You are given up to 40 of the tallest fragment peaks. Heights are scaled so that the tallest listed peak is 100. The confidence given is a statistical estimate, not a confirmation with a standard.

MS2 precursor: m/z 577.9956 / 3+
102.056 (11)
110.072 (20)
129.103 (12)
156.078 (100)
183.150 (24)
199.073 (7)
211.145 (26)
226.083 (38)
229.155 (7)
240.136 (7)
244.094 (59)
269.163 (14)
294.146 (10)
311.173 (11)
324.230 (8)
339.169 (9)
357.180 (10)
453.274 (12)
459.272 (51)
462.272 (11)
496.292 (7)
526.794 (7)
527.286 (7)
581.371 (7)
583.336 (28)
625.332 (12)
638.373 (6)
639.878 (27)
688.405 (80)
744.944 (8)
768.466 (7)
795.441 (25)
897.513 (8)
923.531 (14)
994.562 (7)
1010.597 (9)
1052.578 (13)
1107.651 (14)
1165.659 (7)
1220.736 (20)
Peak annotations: 156.078 is y1 +H; 269.163 is y2 +I; 496.292 is y4 +NL; 625.332 is y5 +E; 795.441 is y7 +GI; 923.531 is y8 +K; 462.272 is y8(2+); 1052.578 is y9 +E; 526.794 is y9(2+); 1165.659 is y10 +L; 583.336 is y10(2+); 639.878 is y11(2+) +L; 688.405 is y12(2+) +P; 459.272 is y12(3+); 744.944 is y13(2+) +L; 244.094 is b2 +EN; 357.180 is b3 +L; 994.562 is b9; 1107.651 is b10 +I; 240.136 is y4-17(2+); 226.083 is b2-18; 339.169 is b3-18; 102.056 is a1; 183.150 is LP-28 internal; 211.145 is LP internal; 324.230 is LPL internal; 453.274 is PLLE internal; 581.371 is PLLEK internal; 110.072 is imm(H)
Proposed peptides:
- ENLPLLEKGIENLIH | confident
Mods: none
Error: +4.8 ppm
Backbone bonds with an ion: 12 of 14
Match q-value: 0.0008
From protein: Formate--tetrahydrofolate ligase (fhs, A0A1M6DXT7)
Location: 377-391
Observed mass: 1730.965 Da
Residues whose order the peaks leave open: E1-N2, N12-L13

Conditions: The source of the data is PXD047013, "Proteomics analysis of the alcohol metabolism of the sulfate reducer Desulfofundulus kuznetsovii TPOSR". The biological material was derived from Desulfofundulus sp. TPOSR. Digestion: trypsin. Acquisition: HCD on Orbitrap Exploris 480.